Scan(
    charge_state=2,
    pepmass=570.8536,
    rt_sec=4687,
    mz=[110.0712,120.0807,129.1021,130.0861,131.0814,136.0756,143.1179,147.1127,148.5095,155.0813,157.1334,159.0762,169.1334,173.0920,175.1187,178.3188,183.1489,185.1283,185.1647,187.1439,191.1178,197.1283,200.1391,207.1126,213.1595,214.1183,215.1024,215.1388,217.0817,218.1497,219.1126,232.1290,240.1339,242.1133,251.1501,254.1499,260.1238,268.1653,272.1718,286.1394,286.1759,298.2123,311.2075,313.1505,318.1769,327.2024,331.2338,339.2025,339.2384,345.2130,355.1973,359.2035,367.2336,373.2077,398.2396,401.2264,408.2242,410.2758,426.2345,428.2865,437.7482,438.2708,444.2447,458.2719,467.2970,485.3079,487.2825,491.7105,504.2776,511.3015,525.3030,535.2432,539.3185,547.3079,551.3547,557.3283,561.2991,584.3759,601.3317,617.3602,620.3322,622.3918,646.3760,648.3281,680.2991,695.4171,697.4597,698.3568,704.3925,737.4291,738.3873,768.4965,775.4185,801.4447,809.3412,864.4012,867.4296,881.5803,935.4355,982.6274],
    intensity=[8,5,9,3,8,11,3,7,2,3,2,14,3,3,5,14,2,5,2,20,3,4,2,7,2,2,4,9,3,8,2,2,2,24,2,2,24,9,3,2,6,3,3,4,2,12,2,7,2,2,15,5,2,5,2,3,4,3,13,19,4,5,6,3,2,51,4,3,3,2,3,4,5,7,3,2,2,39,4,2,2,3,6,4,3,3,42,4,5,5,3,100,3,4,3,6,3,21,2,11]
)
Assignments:
147.1127  y(1)
218.1497  y(2)
331.2338  y(3)
428.2865  y(4)
485.3079  y(5)
584.3759  y(6)
697.4597  y(7)
768.4965  y(8)
881.5803  y(9)
982.6274  y(10)
159.0762  b(2)
260.1238  b(3)
373.2077  b(4)
444.2447  b(5)
557.3283  b(6)
129.1021  y(1)-H2O
130.0861  y(1)-NH3
200.1391  y(2)-H2O
410.2758  y(4)-H2O
242.1133  b(3)-H2O
355.1973  b(4)-H2O
426.2345  b(5)-H2O
539.3185  b(6)-H2O
131.0814  a(2)
232.1290  a(3)
345.2130  a(4)
155.0813  int GP
157.1334  int IA-CO
173.0920  int AT
185.1283  int IA
185.1647  int LV-CO
187.1439  int TI-CO
197.1283  int TI-H2O
213.1595  int LV
215.1388  int TI
254.1499  int VGP
268.1653  int GPL
286.1759  int ATI
298.2123  int IAL
339.2025  int GPLA
367.2336  int LVGP
Peptide call: SATIALVGPLAK (very high)
Modifications: none | Error: +1.1 ppm | Explained intensity: 69% | Backbone bonds with an ion: 10 of 11 | Precursor neutral mass: 1139.693 Da | Order not shown by the fragments: S1-A2

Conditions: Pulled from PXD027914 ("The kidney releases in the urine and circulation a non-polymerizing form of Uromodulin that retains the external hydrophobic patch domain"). Sample details: organism: Homo sapiens; method: Orbitrap Fusion Lumos, trypsin digest, EThcD. The peptides result from digestion with trypsin. The peptide ions were fragmented by HCD.